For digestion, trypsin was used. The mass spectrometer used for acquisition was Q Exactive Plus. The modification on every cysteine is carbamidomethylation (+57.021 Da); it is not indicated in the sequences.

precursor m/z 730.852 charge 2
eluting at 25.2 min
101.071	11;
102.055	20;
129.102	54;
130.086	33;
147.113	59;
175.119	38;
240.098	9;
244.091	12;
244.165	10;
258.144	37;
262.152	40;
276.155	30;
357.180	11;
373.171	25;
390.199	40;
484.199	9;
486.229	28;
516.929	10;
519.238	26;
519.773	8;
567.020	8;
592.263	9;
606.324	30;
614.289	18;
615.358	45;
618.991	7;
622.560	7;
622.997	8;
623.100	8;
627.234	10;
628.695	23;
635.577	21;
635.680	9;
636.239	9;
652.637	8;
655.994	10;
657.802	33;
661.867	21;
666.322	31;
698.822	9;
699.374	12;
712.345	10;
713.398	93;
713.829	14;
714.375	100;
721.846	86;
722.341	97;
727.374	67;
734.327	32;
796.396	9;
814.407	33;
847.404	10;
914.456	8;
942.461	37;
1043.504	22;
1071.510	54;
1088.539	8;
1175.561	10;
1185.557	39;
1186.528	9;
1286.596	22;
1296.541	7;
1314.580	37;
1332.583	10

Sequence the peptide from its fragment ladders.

The neutral mass calculated from the precursor m/z 730.852 and charge 2+ is 1459.689 Da.

Take water plus a proton (19.018) as the start and read the y series from the C-terminus:
y1 147.113: +128.095 = K
y2 276.155: +129.042 = E
y3 390.199: +114.044 = N
y4 519.238: +129.039 = E
y6 734.327: +215.089 = maybe N + T, or Q + S; order not shown
y7 847.404: +113.077 = L/I
y(n) 1175.561: +328.157 = a gap, not read here
MH+ exceeds the last y ion by 285.14, corresponding to maybe E + R, or V + W; order not shown

The b series goes from the N-terminus, and its starting value is a proton (1.007):
b(n) 486.229: +485.222 = a gap, not read here
b(n) 614.289: +128.060 = Q
b(n) 727.374: +113.085 = L/I
b(n) 814.407: +87.033 = S
b(n) 942.461: +128.054 = Q
b(n) 1071.510: +129.049 = E
b(n) 1185.557: +114.047 = N
b(n) 1314.580: +129.023 = E
The last b ion falls 128.11 short of MH+ minus water, which corresponds to K

From b 486.229, y 1175.561 and the neutral mass: 200.09 = maybe A + E; order not shown

Combined: <285.14><200.09>QLSQENEK. These steps give only the mass of each gap. Mass does not tell L from I, so L stands for either.

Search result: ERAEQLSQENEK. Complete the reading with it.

Gap 285.14 -> ER (285.144)
Gap 200.09 -> AE (200.080)
Calculated mass 1459.690 Da; observed 1459.689 Da.

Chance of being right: 99%
Identified fragments: imm(Q) at 101.071 | a1 at 102.055 | y1-H2O at 129.102 | y1-NH3 at 130.086 | y1 at 147.113 | int(EN) at 244.091 | y2-H2O at 258.144 | y2 at 276.155 | y3-NH3 at 373.171 | y3 at 390.199 | b4 at 486.229 | y4 at 519.238 | b5 at 614.289 | b11 2+ at 657.802 | y11 2+ at 666.322 | a6 at 699.374 | precursor-H2O 2+ at 721.846 | precursor-NH3 2+ at 722.341 | b6 at 727.374 | y6 at 734.327 | b7-H2O at 796.396 | b7 at 814.407 | y7 at 847.404 | b8 at 942.461 | a9 at 1043.504 | b9 at 1071.510 | y10 at 1175.561 | b10 at 1185.557 | a11 at 1286.596 | b11 at 1314.580